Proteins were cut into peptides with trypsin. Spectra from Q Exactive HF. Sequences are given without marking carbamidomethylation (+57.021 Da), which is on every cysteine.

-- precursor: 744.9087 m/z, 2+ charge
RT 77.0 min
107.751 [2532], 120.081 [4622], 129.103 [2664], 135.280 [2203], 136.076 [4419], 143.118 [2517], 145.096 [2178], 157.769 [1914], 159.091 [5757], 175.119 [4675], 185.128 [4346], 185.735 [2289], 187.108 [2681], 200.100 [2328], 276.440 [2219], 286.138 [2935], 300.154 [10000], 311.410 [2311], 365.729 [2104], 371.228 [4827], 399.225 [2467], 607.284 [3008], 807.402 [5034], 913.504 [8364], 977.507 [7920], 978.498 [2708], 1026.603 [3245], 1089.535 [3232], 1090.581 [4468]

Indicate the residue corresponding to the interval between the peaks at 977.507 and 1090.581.
Here the gap is 113.074, a match for leucine or isoleucine (L/I) with its residue mass of 113.084.

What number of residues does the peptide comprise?
Its length is 14 residues.

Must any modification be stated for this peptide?
Yes - oxidation on M12.

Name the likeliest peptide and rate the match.
1. LADVLGLSLVGM[Oxidation]ER (confidence 99%)

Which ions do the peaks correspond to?
y1 at 175.119; y5 at 607.284; y7 at 807.402; y9 at 977.507; y10 at 1090.581; b2 at 185.128; b3 at 300.154; b4 at 399.225; y9-CH4SO at 913.504; a4 at 371.228; ADV internal at 286.138

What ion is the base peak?
Identity of m/z 300.154: b3 - the first 3 residues (LAD), charge 1+.

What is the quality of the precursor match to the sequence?
The deviation from the calculated m/z of 744.9082 is +0.7 ppm.

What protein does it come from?
RmlD-like substrate binding domain-containing protein (ASPBRDRAFT_38094, A0A1L9UW25), residues 262 to 275.

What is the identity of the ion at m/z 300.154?
The peak at m/z 300.154 is assigned to b3, which represents the first 3 residues (LAD), charge 1+.